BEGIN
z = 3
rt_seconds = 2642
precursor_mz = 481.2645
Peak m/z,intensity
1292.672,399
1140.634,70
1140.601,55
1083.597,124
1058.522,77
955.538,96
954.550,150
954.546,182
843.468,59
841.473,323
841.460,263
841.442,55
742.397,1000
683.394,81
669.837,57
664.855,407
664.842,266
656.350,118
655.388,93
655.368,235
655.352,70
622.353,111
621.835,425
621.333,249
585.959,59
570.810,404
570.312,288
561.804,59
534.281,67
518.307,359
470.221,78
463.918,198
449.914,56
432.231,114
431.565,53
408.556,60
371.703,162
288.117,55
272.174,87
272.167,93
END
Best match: LSTGELVSHFVPR
Assignment confidence: high
Calculated monoisotopic mass: 1440.7725 Da
From protein: Uncharacterized protein (D1632_05035, A0A3M7LFH3)
Position in protein: 641-653
Taxon: Chryseobacterium nematophagum
Fragment annotation:
| m/z | ion |
|---|---|
| 272.174 | y2 |
| 288.117 | TGE internal |
| 371.703 | y6++ |
| 470.221 | b5-H2O |
| 518.307 | y4 |
| 561.804 | y10-H2O++ |
| 570.810 | y10++ |
| 621.333 | y11++ |
| 655.368 | y5 |
| 664.855 | y12++ |
| 742.397 | y6 |
| 841.473 | y7 |
| 954.550 | y8 |
| 1083.597 | y9 |
| 1140.601 | y10 |

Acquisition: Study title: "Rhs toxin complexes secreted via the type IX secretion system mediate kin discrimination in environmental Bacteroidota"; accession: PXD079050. The sample derives from Chryseobacterium nematophagum. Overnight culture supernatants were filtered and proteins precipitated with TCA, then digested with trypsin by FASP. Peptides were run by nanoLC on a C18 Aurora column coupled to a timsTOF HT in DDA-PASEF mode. Experimental condition: material: culture supernatant (secreted proteins); genotype: wild type; time: overnight culture; extract: TCA precipitation. Enzyme used for proteolysis: trypsin. The experiment used timsTOF HT as its mass spectrometer.